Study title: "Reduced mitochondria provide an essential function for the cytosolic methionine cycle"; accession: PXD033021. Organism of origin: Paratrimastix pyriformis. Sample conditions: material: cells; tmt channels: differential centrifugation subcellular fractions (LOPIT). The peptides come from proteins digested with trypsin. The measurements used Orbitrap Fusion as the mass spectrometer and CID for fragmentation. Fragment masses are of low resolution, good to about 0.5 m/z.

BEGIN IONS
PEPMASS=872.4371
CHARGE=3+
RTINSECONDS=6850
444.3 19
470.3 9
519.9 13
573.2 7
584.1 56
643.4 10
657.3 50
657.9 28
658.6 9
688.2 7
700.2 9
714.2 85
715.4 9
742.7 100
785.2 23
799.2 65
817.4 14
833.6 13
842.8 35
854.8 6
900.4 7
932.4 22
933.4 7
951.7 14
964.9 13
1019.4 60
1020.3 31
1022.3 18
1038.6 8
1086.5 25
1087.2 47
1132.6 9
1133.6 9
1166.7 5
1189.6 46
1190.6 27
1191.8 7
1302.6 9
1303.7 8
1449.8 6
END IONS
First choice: (tmt)-AHEFPQVQFLGISDEDEPTAR, probability 99%
Molecular formula: C113[13C]4H176N29[15N]O38; Protein: Thiol-disulfide oxidoreductase ResA (PAPYR_5178, A0ABQ8UI44); Location: 57-77; Observed mass: 2614.289 Da; Specificity: one end was not made by the enzyme
Fragment ions: 444.3 y4; 470.3 b6^2+; 519.9 b7^2+; 573.2 y5; 584.1 b8^2+; 657.3 b9^2+; 688.2 y6; 714.2 b10^2+; 742.7 b11^2+; 799.2 b12^2+; 817.4 y7; 833.6 b13-18^2+; 842.8 b13^2+; 900.4 b14^2+; 932.4 y8; 933.4 y8 M+1; 951.7 y17^2+; 964.9 b15^2+; 1019.4 y9; 1020.3 y9 M+1; 1022.3 b16^2+; 1038.6 b7; 1086.5 b17^2+; 1132.6 y10; 1166.7 b8; 1189.6 y11; 1190.6 y11 M+1; 1302.6 y12; 1303.7 y12 M+1; 1449.8 y13